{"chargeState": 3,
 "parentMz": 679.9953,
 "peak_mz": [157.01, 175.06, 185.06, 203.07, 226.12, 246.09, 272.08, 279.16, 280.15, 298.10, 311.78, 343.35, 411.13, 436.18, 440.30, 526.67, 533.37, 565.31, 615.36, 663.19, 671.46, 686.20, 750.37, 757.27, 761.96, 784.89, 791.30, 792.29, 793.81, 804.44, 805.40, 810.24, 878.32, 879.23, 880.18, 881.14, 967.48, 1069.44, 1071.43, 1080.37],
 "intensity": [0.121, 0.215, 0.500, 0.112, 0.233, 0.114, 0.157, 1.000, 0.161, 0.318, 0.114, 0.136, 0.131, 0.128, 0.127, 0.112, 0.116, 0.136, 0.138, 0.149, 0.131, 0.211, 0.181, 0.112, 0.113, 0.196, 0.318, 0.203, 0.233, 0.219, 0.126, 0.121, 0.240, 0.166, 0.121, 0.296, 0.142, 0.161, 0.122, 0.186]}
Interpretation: HC[+57.0215]IM[+15.9949]QANAEYHQSILAK[+8.0142]
How sure: 0.99
Calculated monoisotopic mass: 2036.9652 Da
Mass error: -0.5 ppm
Explained intensity: 30%
Protein: Programmed cell death 6-interacting protein (PDCD6IP, Q8WUM4)
Protein positions: 249-265
Species: Homo sapiens
Precursor neutral mass: 2036.964 Da
Order not fixed by the main ion series: H1-C2, M4-A6, A8-E9, H11-Q12, A16-K17
Peaks accounted for: 226.12 [y2]; 298.10 [b2]; 411.13 [b3]; 436.18 [b7++]; 686.20 [b5 or b11++]; 750.37 [b12++]; 757.27 [b6]; 784.89 [b13-H2O++]; 793.81 [b13++]; 804.44 [y7]; 805.40 [y7 M+1]; 967.48 [y8]; 1071.43 [b9]

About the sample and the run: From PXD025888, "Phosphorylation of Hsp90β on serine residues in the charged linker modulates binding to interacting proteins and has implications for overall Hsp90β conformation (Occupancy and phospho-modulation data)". The analysed material came from Homo sapiens. Mass spectrometer: Orbitrap Fusion. Fragments were measured at unit resolution, so match them within 0.5 m/z.